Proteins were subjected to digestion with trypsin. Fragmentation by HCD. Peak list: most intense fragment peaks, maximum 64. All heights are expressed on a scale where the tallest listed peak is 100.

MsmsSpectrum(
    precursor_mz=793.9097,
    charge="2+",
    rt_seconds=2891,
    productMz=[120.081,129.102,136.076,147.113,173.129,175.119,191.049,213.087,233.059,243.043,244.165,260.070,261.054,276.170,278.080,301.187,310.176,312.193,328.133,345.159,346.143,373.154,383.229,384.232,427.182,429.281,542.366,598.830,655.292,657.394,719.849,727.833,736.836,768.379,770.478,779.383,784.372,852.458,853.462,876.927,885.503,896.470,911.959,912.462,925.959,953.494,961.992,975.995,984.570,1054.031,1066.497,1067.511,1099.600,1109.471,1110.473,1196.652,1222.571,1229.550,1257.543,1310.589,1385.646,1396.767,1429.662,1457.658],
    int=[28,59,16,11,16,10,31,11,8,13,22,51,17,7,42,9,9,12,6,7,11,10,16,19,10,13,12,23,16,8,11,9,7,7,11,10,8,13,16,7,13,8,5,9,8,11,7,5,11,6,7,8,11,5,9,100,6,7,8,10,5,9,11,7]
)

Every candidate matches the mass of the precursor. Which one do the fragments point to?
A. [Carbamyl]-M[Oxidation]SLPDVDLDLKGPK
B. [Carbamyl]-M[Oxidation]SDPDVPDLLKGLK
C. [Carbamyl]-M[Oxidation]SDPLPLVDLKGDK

A. Matched b and y ions per candidate: 15 for A, 4 for B and 6 for C.

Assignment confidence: almost certain
Ions assigned: y(11) = 1196.652, y(1)-H2O = 129.102, b(2)-H2O = 260.070, b(2) = 278.080, b(1) = 191.049, y(11)^2 = 598.830, y(2) = 244.165, int. PDVDLD = 655.292, y(8) = 885.503, y(4) = 429.281, y(5) = 542.366, y(10) = 1099.600, y(1) = 147.113, y(7) = 770.478, y(9) = 984.570, int. PD = 213.087, int. PDVD = 427.182, b(3)-H2O = 373.154, y(13) = 1396.767, y(3) = 301.187, y(6) = 657.394